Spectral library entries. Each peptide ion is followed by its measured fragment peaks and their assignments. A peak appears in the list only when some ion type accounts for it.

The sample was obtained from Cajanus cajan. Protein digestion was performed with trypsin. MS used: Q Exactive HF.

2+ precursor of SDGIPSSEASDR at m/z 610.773
157.10	2	PS-CO internal
175.07	2	a2
175.12	14	y1
185.09	2	PS internal
203.07	19	b2
260.09	37	b3
424.69	7	y8++
448.22	7	y4
664.29	9	y6
751.32	15	y7
831.35	3	y8-NH3
848.37	100	y8
Match probability: 0.99